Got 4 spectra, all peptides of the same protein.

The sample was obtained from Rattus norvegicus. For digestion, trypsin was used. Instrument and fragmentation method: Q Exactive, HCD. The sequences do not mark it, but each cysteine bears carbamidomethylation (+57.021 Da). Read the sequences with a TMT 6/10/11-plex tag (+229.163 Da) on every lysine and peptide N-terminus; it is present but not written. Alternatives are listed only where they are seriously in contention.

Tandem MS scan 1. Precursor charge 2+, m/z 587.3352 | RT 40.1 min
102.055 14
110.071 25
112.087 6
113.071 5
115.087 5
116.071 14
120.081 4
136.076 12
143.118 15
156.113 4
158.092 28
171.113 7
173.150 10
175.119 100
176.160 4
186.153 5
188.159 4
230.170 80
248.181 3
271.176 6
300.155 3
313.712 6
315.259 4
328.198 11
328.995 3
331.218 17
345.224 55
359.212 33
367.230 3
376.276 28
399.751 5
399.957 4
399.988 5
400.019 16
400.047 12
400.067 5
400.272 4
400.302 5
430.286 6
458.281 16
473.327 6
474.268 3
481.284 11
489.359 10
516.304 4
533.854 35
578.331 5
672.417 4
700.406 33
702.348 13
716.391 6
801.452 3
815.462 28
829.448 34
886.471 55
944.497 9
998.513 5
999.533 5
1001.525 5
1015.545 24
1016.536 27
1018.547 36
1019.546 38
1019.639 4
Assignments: y1 (175.119); y3 (345.224); y4 (474.268); y6 (716.391); y7 (815.462); b1 (359.212); b2 (458.281); b4 (700.406); b5 (829.448); b6 (886.471); y1-NH3 (158.092); y2-NH3 (271.176); y3-NH3 (328.198); a1 (331.218); a2 (430.286); a4 (672.417); a5 (801.452); precursor-H2O++ (578.331); int(GI-CO) (143.118); int(GI) (171.113); int(LEG) (300.155); imm E (102.055); imm R-NH3 (112.087); tag ion (230.170)
Leading candidate: EVELEGIR 95%

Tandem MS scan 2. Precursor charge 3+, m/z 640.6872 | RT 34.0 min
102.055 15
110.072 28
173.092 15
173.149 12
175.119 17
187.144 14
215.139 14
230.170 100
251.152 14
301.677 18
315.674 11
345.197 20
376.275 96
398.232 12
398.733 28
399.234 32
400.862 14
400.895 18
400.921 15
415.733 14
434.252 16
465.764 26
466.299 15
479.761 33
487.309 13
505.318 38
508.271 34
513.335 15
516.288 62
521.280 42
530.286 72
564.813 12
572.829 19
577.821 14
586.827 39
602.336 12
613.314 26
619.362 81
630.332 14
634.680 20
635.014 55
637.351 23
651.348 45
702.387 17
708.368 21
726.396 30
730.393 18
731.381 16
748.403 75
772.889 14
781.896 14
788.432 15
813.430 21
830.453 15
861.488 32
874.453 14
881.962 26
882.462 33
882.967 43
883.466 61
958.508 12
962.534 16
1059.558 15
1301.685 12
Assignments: y1 (376.275); y2 (505.318); y3 (619.362); y4 (748.403); y5 (861.488); y6 (962.534); y11++ (788.432); b1 (345.197); b2++ (251.152); b3++ (315.674); b5 (830.453); b5++ (415.733); b6 (958.508); b6++ (479.761); b7 (1059.558); b7++ (530.286); b8++ (586.827); b9 (1301.685); b9++ (651.348); b10++ (708.368); b11++ (772.889); y2-H2O (487.309); y4-H2O (730.393); y4-NH3 (731.381); y9-NH3++ (637.351); b3-NH3 (613.314); b4-NH3 (726.396); b5-NH3 (813.430); b7-H2O++ (521.280); b8-H2O++ (577.821); precursor-H2O+++ (634.680); precursor-NH3+++ (635.014); int(TL-CO) (187.144); int(TL) (215.139); int(REL) (399.234); imm E (102.055); tag ion (230.170)
Leading candidate: DRELSQTLENEK 99%

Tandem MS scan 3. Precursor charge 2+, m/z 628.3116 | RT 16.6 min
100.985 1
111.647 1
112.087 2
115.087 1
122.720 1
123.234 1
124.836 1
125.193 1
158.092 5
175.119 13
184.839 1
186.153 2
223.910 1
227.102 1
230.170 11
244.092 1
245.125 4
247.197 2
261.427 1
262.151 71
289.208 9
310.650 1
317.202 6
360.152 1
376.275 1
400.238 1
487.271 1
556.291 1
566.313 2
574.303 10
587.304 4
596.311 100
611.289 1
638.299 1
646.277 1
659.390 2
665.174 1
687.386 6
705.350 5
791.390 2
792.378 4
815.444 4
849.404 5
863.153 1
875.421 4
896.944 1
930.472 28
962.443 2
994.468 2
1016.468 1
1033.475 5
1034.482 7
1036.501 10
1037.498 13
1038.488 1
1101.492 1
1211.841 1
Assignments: y1 (175.119); y2 (262.151); y6 (705.350); y7 (792.378); b1 (317.202); b4 (638.299); b7 (994.468); y1-NH3 (158.092); y2-NH3 (245.125); y3-NH3 (360.152); y8-CH4SO (875.421); b2-CH4SO (400.238); b3-CH4SO (487.271); b4-CH4SO (574.303); b5-CH4SO (687.386); b6-CH4SO (815.444); b7-CH4SO (930.472); a1 (289.208); precursor-CH4SO++ (596.311); imm R-NH3 (112.087); tag ion (230.170)
Leading candidate: SM(ox)SSLQDSR 99%

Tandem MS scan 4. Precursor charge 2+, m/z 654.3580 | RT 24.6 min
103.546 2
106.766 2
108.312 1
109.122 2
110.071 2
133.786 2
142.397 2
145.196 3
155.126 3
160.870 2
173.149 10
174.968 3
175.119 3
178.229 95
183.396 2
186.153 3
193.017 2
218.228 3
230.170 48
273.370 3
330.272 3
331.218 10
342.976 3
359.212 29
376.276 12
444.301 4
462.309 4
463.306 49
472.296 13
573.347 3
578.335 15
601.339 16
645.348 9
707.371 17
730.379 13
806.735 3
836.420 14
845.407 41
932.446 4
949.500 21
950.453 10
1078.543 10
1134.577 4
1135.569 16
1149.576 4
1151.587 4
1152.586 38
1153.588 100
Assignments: y1 (376.276); y2 (463.306); y3 (578.335); y4 (707.371); y5 (836.420); y6 (949.500); b1 (359.212); b2 (472.296); b3 (601.339); b4 (730.379); b5 (845.407); b6 (932.446); a1 (331.218); a2 (444.301); a3 (573.347); precursor-H2O++ (645.348); tag ion (230.170)
Leading candidate: ELEEDSK 99%

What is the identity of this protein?
Golgin B1 (Golgb1, G3V6A8).